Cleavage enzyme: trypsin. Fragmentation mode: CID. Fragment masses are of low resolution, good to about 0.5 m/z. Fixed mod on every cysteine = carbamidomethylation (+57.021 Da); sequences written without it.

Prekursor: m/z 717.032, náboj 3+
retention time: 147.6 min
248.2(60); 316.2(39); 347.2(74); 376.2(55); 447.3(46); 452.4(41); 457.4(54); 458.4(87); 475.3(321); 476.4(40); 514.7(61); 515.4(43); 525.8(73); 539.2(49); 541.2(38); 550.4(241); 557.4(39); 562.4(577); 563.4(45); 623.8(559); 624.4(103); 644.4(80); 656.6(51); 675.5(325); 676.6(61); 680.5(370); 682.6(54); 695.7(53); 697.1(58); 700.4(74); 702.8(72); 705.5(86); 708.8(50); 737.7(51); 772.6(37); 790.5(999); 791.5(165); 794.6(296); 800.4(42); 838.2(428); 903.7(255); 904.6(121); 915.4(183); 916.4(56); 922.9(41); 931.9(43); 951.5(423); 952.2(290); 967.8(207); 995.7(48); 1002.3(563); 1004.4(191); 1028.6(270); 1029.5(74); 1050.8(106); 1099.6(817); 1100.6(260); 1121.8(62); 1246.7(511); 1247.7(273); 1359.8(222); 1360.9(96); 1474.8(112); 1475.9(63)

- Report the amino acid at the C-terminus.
  It is lysine (K).

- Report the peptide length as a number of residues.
  Peptide length = 18 residues.

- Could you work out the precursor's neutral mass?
  2148.074 Da; that is (m/z − 1.00728) times 3.

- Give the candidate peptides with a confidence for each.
  (carb)-VYEDEHVLAFLDISQVTK (90%)

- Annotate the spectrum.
  248.2 y2 | 347.2 y3 | 475.3 y4 | 562.4 y5 | 675.5 y6 | 790.5 y7 | 903.7 y8 | 452.4 y8^2 | 1050.8 y9 | 525.8 y9^2 | 1121.8 y10 | 800.4 y14^2 | 1004.4 y17^2 | 915.4 b7 | 1028.6 b8 | 514.7 b8^2 | 1099.6 b9 | 1246.7 b10 | 623.8 b10^2 | 1359.8 b11 | 680.5 b11^2 | 1474.8 b12 | 794.6 b13^2 | 838.2 b14^2 | 951.5 b16^2 | 1002.3 b17^2 | 457.4 y4-H2O | 458.4 y4-NH3 or b7^2 | 550.4 b4 or b9^2 | 476.4 y4 isotope | 563.4 y5 isotope | 676.6 y6 isotope | 791.5 y7 isotope | 904.6 y8 isotope | 916.4 b7 isotope | 1029.5 b8 isotope | 1100.6 b9 isotope | 1247.7 b10 isotope | 1360.9 b11 isotope | 1475.9 b12 isotope

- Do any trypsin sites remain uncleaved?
  No site was missed.

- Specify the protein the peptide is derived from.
  Protein hit (hit, O07513), residues 22 to 39.

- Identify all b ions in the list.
  b7, b8, b9, b10, b11, b12, b13, b14, b16 and b17.

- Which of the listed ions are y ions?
  y2, y3, y4, y5, y6, y7, y8, y9, y10, y14 and y17.